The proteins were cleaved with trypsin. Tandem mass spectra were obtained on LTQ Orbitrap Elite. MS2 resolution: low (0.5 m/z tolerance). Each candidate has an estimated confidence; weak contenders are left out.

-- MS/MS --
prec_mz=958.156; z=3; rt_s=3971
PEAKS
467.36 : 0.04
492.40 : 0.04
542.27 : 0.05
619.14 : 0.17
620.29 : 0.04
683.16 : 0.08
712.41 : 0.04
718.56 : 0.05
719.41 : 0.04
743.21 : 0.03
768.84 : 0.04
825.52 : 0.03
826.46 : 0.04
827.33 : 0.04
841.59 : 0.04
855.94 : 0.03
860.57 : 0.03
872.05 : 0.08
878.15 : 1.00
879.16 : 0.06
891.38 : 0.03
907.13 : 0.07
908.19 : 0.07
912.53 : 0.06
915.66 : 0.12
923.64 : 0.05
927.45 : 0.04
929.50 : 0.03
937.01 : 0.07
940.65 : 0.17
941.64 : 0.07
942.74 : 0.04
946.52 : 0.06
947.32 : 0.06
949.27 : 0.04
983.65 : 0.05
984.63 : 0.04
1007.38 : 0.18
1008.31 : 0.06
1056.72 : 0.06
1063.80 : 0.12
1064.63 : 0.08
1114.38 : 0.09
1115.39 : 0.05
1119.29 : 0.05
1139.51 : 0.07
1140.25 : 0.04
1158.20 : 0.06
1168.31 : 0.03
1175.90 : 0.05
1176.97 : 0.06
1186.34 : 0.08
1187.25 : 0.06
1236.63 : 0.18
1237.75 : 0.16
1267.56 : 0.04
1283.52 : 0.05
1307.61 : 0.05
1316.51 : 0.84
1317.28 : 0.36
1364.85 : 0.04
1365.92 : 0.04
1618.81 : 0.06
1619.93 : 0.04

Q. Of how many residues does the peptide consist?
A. It has 28 residues.

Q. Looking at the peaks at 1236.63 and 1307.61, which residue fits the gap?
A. The step is 70.98; alanine (A) has residue mass 71.04 and matches it.

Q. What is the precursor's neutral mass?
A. That works out to 2871.446 Da: (m/z − 1.00728) × 3.

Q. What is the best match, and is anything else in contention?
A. QLPYGSTLSLYDVAGAPGVAADLSHVDR
Probability: 99%

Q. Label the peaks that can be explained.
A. 912.53 (y8), 983.65 (y9), 1139.51 (y11), 1236.63 (y12), 619.14 (y12^2), 1307.61 (y13), 718.56 (y15^2), 825.52 (y17^2), 907.13 (y18^2), 1063.80 (y21^2), 1114.38 (y22^2), 1186.34 (y24^2), 1267.56 (y25^2), 1316.51 (y26^2), 878.15 (y26^3), 915.66 (y27^3), 860.57 (b8), 947.32 (b9), 929.50 (b9-H2O), 1618.81 (b16-H2O), 1007.38 (y20^2 or b21-H2O^2), 984.63 (y9 isotope), 1237.75 (y12 isotope), 1619.93 (b16-H2O isotope)

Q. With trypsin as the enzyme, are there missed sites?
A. No missed sites.

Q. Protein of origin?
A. malate dehydrogenase (Tb10.61.0980, Q387X2), residues 24 to 51.

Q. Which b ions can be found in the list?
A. b8 and b9.